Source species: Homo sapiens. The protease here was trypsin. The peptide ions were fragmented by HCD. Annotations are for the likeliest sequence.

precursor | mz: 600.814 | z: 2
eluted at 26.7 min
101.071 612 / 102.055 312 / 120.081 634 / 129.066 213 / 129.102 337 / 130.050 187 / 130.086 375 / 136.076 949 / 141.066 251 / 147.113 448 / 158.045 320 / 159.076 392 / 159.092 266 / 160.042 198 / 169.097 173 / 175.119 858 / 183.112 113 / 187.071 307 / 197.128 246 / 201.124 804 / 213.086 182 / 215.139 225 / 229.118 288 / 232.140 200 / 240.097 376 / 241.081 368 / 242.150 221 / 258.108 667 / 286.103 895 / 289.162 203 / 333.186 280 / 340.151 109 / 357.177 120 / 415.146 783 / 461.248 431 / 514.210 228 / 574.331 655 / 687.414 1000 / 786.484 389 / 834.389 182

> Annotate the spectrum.
- y1 +R, 175.119
- y2 +G, 232.140
- y3 +T, 333.186
- y4 +Q, 461.248
- y5 +L, 574.331
- y6 +L, 687.414
- y7 +V, 786.484
- b1 +(ac)-D, 158.045
- b2 +Q, 286.103
- b3 +E, 415.146
- b4 +V, 514.210
- a1, 130.050
- a2, 258.108
- int(TG-18), 141.066
- int(TG), 159.076
- int(EV-28), 201.124
- int(EV), 229.118
- int(LQ), 242.150
- int(QEV), 357.177
- immonium Q, 101.071
- immonium E, 102.055

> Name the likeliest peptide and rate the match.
{"(ac)-DQEVLLQTGR": 0.99}

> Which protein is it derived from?
Rap1 GTPase-GDP dissociation stimulator 1 (RAP1GDS1, P52306), residues 102 to 111.